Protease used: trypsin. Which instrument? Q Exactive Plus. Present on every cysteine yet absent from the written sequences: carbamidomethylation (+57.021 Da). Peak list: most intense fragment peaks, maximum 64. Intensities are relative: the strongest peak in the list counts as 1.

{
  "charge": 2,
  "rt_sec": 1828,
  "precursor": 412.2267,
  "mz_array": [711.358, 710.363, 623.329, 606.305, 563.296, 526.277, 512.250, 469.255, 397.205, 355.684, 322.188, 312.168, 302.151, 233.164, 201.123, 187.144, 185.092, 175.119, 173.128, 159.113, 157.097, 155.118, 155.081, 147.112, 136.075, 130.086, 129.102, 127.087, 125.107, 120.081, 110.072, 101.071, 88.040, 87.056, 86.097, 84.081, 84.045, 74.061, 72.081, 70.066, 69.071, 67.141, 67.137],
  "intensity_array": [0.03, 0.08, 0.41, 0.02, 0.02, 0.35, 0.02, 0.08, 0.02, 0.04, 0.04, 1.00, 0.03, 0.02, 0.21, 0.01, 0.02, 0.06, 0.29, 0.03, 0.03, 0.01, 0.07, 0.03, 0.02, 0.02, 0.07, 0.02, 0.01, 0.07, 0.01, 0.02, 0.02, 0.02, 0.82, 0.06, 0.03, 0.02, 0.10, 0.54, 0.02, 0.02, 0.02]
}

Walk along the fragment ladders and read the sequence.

Neutral mass 822.439 Da (precursor m/z 412.2267, 2+).

y ladder as read from the C-terminus, with water plus a proton (19.018) as the base:
y1 175.119: +156.101 = R
y2 322.188: +147.069 = F
y3 469.255: +147.067 = F
y4 526.277: +57.022 = G
y5 623.329: +97.052 = P
y6 710.363: +87.034 = S
Last y ion to whole peptide (MH+): 113.08 = L/I

The peptide matched here is ISPGFFR; its mass is calculated as 822.439 Da. The ladders do not distinguish L from I.

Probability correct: 0.99
Peak assignments:
- imm. P, 70.066
- imm. L/I, 86.097
- imm. F, 120.081
- internal PG-28, 127.087
- internal PG, 155.081
- internal SP-28, 157.097
- a2, 173.128
- y1, 175.119
- internal SP, 185.092
- b2, 201.123
- internal PGF, 302.151
- y5^2, 312.168
- y2, 322.188
- y6^2, 355.684
- y3, 469.255
- y4, 526.277
- y5-17, 606.305
- y5, 623.329
- y6, 710.363